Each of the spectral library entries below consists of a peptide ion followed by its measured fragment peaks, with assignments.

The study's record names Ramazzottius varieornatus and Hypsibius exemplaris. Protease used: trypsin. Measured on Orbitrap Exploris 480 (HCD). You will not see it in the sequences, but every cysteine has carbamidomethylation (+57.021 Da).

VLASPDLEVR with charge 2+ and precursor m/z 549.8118
120.081   10.7
126.214   8.1
157.135   12.7 = internal-LA-CO
185.129   13.2 = internal-LA
185.165   89.9 = a2+
203.072   7.9
213.159   48.7 = b2+
274.189   13.0 = y2+
284.199   12.4 = b3+
364.701   31.2 = y6++
516.319   19.6 = y4+
728.388   38.5 = y6+
803.418   9.3
815.431   36.5 = y7+
886.462   100.0 = y8+
999.539   14.3 = y9+
1007.898   8.5
Chance of being right: 99%

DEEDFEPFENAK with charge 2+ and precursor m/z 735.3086
181.062   10.7
199.071   10.1
217.083   46.4 = a2+
245.078   66.6 = b2+
256.813   9.0
266.303   11.0
332.193   12.9 = y3+
356.107   11.4 = b3-H2O+
374.125   13.0 = b3+
461.237   17.1 = y4+
469.457   10.7
705.358   100.0 = y6+
816.408   12.4
834.404   23.3 = y7+
963.230   9.6
981.464   17.8 = y8+
1063.539   10.9
1096.503   23.7 = y9+
1225.521   13.0
1457.388   11.4
Chance of being right: 99%

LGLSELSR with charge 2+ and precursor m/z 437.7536
92.996   5.0
97.317   4.2
120.081   5.2
129.344   4.3
131.082   15.0
140.957   3.8
143.118   20.5 = a2+
157.133   6.9
159.075   6.0
171.113   27.2 = b2+
173.130   22.4 = internal-LS-CO
175.119   12.3 = y1+
185.165   5.4
201.124   15.4 = internal-LS
262.151   7.3 = y2+
285.856   4.2
375.236   14.7 = y3+
504.275   20.7 = y4+
591.311   88.2 = y5+
618.360   5.9
674.387   12.8
704.393   28.8 = y6+
716.421   12.2
743.395   6.6
761.417   100.0 = y7+
856.880   5.8
Chance of being right: 99%

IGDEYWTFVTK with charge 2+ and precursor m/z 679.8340
143.118   42.5 = a2+
147.113   11.7 = y1+
171.113   71.1 = b2+
199.180   20.8
214.119   13.1
227.176   11.1
239.176   12.9
248.161   13.5 = y2+
249.159   8.6
257.159   8.9
277.156   9.9
284.197   80.5
286.141   14.7 = b3+
397.281   12.9
412.230   8.4
413.215   8.5
494.297   9.4 = y4+
526.302   7.6
538.283   9.9
541.268   8.2
572.340   84.9
573.807   15.9
595.345   13.5 = y5+
687.368   34.4
735.356   33.9
746.376   11.4
781.426   29.6 = y6+
800.449   44.5
834.416   19.7
944.487   19.1 = y7+
945.505   8.7
947.501   22.3
963.514   100.0
1018.542   14.1
1075.564   31.6
1076.595   39.7
1146.610   17.3
1188.566   10.5 = y9+
1189.682   11.4
1245.586   45.5 = y10+
Chance of being right: 99%

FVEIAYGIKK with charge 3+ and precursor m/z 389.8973
129.066   5.2
129.102   59.6 = y1-H2O+
130.086   6.9 = y1-NH3+
136.076   74.4 = imm(Y)
136.088   5.4
143.118   5.0
147.113   16.3 = y1+
185.130   3.8 = internal-IA
197.128   24.6
201.124   20.4 = internal-VE-CO
207.113   12.4
215.139   70.7 = internal-EI-CO
219.149   100.0 = a2+
223.162   4.6 = y4++
225.124   5.6 = internal-EI-H2O
229.119   27.8 = internal-VE
231.143   6.5
242.186   7.6 = internal-IK
243.134   12.3 = internal-EI
247.145   21.0 = b2+
257.197   6.7 = y2-H2O+
275.208   35.7 = y2+
292.130   11.7 = internal-AYG
296.160   5.1 = internal-EIA-H2O
304.693   10.6 = y5++
314.172   5.3 = internal-EIA
340.198   16.3
376.187   16.2 = b3+
377.217   3.6
388.292   6.6 = y3+
396.753   6.7 = y7++
405.214   7.0 = internal-IAYG
445.313   50.2 = y4+
452.268   29.6 = y8-H2O++
461.274   6.4 = y8++
608.378   46.2 = y5+
679.415   72.8 = y6+
775.439   3.7
792.498   26.0 = y7+
921.541   14.8 = y8+
Chance of being right: 99%

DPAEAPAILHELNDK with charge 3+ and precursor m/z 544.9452
167.082   8.8
169.097   39.6 = internal-PA
173.092   17.6 = internal-AE-CO
185.092   71.7 = a2+
201.088   26.9 = internal-AE
213.087   47.2 = b2+
240.135   8.4 = internal-APA
262.141   9.9 = y2+
266.114   10.6 = b3-H2O+
282.181   18.5 = internal-PAI
284.124   28.4 = b3+
298.141   9.0 = internal-PAE
308.123   8.0
353.220   6.5 = internal-APAI
369.178   10.7 = y6-H2O++
376.183   10.4 = y3+
378.189   15.0 = y6++
395.266   5.9 = internal-PAIL
413.165   13.1 = b4+
434.734   6.2 = y7++
484.207   9.0 = b5+
489.267   9.5 = y4+
491.273   5.6 = y8++
506.609   14.5
506.938   15.3
575.317   100.0 = y10++
609.264   5.8
610.836   23.6 = y11++
618.309   19.7 = y5+
666.359   8.1 = y12-H2O++
666.850   12.4 = y12-NH3++
675.360   10.3 = y12++
710.876   11.3 = y13++
755.370   46.2 = y6+
868.452   38.6 = y7+
981.532   16.2 = y8+
1003.522   6.2
1052.589   13.4 = y9+
1053.565   10.1
1149.631   26.0 = y10+
Chance of being right: 99%